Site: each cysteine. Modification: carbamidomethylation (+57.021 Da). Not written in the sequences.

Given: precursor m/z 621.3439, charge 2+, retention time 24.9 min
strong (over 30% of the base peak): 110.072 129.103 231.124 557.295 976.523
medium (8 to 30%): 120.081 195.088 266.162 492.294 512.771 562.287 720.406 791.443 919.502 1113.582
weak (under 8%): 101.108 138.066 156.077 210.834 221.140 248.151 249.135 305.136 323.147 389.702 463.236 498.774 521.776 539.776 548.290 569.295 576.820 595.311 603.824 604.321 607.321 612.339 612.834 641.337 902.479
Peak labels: 492.29: y4, 607.32: y5 +D, 720.41: y6 +L, 791.44: y7 +A, 919.50: y8 +Q, 976.52: y9 +G, 1113.58: y10 +H, 557.30: y10^2, 266.16: b2 +KH, 576.82: b10^2, 902.48: y8-NH3, 548.29: y10-H2O^2, 248.15: b2-H2O, 249.14: b2-NH3, 101.11: a1, 612.34: precursor-H2O^2, 612.83: precursor-NH3^2, 195.09: internal-HG, 323.15: internal-HGQ, 110.07: imm H, 120.08: imm F
Ranking:
  KHGQALDRFVA	firm
Modifications: none; Elemental formula: C55H88N18O15; Intensity explained: 67%; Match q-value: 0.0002; Species: Macrostomum lignano

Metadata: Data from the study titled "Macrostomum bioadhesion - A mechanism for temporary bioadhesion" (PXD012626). Source organism: Macrostomum lignano. Protease used: Lys-N. Tandem mass spectra were obtained on Q Exactive by means of HCD fragmentation.